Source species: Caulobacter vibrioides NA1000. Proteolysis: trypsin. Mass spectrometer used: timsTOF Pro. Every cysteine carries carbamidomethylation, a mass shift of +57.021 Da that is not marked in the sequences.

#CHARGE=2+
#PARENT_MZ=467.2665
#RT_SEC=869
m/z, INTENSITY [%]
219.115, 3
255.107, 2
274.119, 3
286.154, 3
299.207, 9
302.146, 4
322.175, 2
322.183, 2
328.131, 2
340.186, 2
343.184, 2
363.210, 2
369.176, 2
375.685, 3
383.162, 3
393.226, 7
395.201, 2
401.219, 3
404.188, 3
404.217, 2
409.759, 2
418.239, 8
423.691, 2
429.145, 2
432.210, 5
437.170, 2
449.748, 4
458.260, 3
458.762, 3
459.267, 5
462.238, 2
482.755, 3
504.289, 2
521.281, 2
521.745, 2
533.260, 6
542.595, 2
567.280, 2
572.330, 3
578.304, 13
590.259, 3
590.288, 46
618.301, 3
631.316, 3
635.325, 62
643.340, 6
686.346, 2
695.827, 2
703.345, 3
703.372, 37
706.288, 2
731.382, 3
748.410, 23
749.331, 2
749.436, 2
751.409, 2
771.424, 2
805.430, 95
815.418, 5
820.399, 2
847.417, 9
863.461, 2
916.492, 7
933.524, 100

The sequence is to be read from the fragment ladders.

The precursor has m/z 467.2665 and charge 2+, which gives a neutral mass of 932.518 Da.

y series from the C-terminal end, starting value H2O + H+ (19.018):
y2 322.183: +303.165 = a gap consistent with F + R
y3 393.226: +71.043 = A
y4 521.281: +128.055 = Q
y5 578.304: +57.023 = G
y6 635.325: +57.021 = G
y7 748.410: +113.085 = L/I
y8 805.430: +57.020 = G
Remainder from the last y ion to MH+: 128.10 = K

That gives KGLGGQA[gap 303.165]; these steps do not settle the rest. Each L may be isoleucine.

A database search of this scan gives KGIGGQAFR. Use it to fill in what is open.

303.165 Da is FR, whose residues add up to 303.170.
Its calculated mass is 932.519 Da, and the precursor gives 932.518.

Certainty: 0.99
Fragment assignments:
933.524	parent+
805.430	y8+
635.325	y6+
748.410	y7+
578.304	y5+
299.207	b3+
393.226	y3+
731.382	y7-NH3+
618.301	y6-NH3+
458.260	parent-H2O++
458.762	parent-H2O++ 13C
219.115	AF internal
521.281	y4+
322.183	y2+